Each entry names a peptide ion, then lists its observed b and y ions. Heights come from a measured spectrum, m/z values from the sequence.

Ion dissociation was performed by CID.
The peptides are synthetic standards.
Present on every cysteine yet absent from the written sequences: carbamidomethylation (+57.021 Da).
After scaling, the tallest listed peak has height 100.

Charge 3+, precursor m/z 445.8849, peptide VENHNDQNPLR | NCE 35
"385.256","100" "y3"
"554.268","68" "y9++"
"499.299","57" "y4"
"419.178","38" "b7++"
"618.789","32" "y10++"
"476.199","22" "b8++"
"428.717","16" "y7++"
"229.118","15" "b2"
"355.149","14" "b6++"
"193.132","12" "y3++"
"709.290","8" "b6"
"250.153","7" "y4++"
"314.182","7" "y5++"
"627.357","7" "y5"
"837.349","6" "b7"
"288.203","5" "y2"
"175.119","4" "y1"
"297.635","3" "b5++"
"524.726","3" "b9++"
"371.696","2" "y6++"
"480.220","2" "b4"
"497.247","2" "y8++"
"594.263","2" "b5"
"951.391","2" "b8"

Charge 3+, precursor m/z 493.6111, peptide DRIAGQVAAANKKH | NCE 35
"662.378","100" "b13++"
"456.257","15" "b4"
"156.077","11" "y1"
"641.337","11" "b6"
"740.405","9" "b7"
"668.384","8" "y6"
"370.706","7" "b7++"
"597.347","6" "y5"
"441.743","5" "b9++"
"739.421","5" "y7"
"406.225","4" "b8++"
"598.331","4" "b12++"
"513.278","3" "b5"
"526.310","3" "y4"
"604.349","3" "y12++"
"811.442","3" "b8"
"321.172","2" "b6++"
"334.696","2" "y6++"
"370.214","2" "y7++"
"419.748","2" "y8++"
"477.262","2" "b10++"
"483.778","2" "y9++"
"882.479","2" "b9"
"953.516","2" "b10"
"385.219","1" "b3"
"412.267","1" "y3"
"1067.559","1" "b11"
"1195.654","1" "b12"

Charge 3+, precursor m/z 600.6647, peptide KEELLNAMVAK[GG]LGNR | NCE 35
"772.442","100" "y6"
"459.267","98" "y4"
"346.183","85" "y3"
"701.405","52" "y5"
"929.476","50" "b8"
"798.436","47" "b7"
"871.511","41" "y7"
"1028.544","37" "b9"
"836.446","35" "y14++"
"387.187","34" "b3"
"727.398","32" "b6"
"436.259","28" "y7++"
"594.319","21" "y10++"
"399.721","19" "b7++"
"1099.582","19" "b10"
"289.162","18" "y2"
"671.363","17" "b11++"
"351.206","15" "y5++"
"613.356","15" "b5"
"500.271","13" "b4"
"501.779","12" "y8++"
"514.776","12" "b9++"
"756.416","12" "b13++"
"537.298","9" "y9++"
"650.861","7" "y11++"
"771.925","7" "y13++"
"465.242","6" "b8++"
"550.294","6" "b10++"
"707.403","6" "y12++"
"813.438","6" "b14++"
"1002.551","6" "y8"
"175.119","4" "y1"
"364.203","4" "b6++"
"258.145","3" "b2"
"1073.588","2" "y9"
"230.137","1" "y4++"
"250.639","1" "b4++"

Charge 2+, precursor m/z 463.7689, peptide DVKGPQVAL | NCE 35
"398.222","100" "b8++"
"712.435","51" "y7"
"724.399","37" "b7"
"795.436","27" "b8"
"362.703","20" "b7++"
"215.103","19" "b2"
"203.139","16" "y2"
"584.340","16" "y6"
"625.330","9" "b6"
"343.198","8" "b3"
"356.721","8" "y7++"
"302.207","4" "y3"
"400.219","4" "b4"
"527.319","4" "y5"
"406.255","3" "y8++"
"132.102","1" "y1"
"430.266","1" "y4"

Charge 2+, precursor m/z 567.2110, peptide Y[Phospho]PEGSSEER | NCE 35
"664.290","100" "y6"
"341.090","92" "b2"
"445.696","62" "y8++"
"793.332","47" "y7"
"304.162","24" "y2"
"520.236","19" "y4"
"607.268","17" "y5"
"470.132","12" "b3"
"527.154","12" "b4"
"433.204","9" "y3"
"830.260","8" "b7"
"959.303","6" "b8"
"175.119","5" "y1"
"614.186","4" "b5"
"397.170","2" "y7++"
"890.385","2" "y8"

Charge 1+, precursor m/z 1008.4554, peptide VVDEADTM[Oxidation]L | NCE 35
"877.361","100" "b8"
"730.325","56" "b7"
"629.278","26" "b6"
"810.319","20" "y7"
"566.249","13" "y5"
"514.251","12" "b5"
"695.292","10" "y6"
"380.185","9" "y3"
"495.212","8" "y4"
"443.214","4" "b4"
"314.171","1" "b3"
"909.387","1" "y8"

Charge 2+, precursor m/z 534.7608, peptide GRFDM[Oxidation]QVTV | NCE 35
"850.388","100" "b7"
"476.225","68" "b4"
"219.134","48" "y2"
"506.250","43" "y8++"
"425.697","28" "b7++"
"446.261","28" "y4"
"751.319","21" "b6"
"951.435","11" "b8"
"318.202","10" "y3"
"376.163","7" "b6++"
"623.261","6" "b5"
"855.392","2" "y7"
"361.198","1" "b3"

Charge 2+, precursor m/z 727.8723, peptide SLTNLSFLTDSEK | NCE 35
"926.447","100" "y8"
"839.415","36" "y7"
"627.814","33" "y11++"
"579.262","26" "y5"
"529.298","24" "b5"
"692.346","24" "y6"
"1039.531","15" "y9"
"1254.621","15" "y11"
"478.214","14" "y4"
"1153.573","14" "y10"
"363.187","7" "y3"
"616.330","7" "b6"
"876.483","7" "b8"
"763.398","4" "b7"
"977.530","4" "b9"
"302.171","3" "b3"
"416.214","3" "b4"
"1092.557","3" "b10"
"684.356","2" "y12++"
"1308.632","2" "b12"

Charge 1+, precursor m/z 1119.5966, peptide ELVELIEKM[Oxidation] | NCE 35
"697.413","100" "b6"
"826.456","93" "b7"
"584.329","92" "b5"
"954.551","35" "b8"
"649.359","31" "y5"
"423.191","26" "y3"
"536.275","24" "y4"
"778.401","21" "y6"
"471.245","20" "b4"
"342.202","15" "b3"
"877.470","12" "y7"
"990.554","7" "y8"

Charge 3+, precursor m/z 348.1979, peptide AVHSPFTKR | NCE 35
"436.741","100" "y7++"
"368.211","31" "y6++"
"324.695","24" "y5++"
"171.113","12" "b2"
"308.172","9" "b3"
"404.262","9" "y3"
"648.383","9" "y5"
"175.119","5" "y1"
"303.214","3" "y2"
"486.275","3" "y8++"
"320.166","2" "b6++"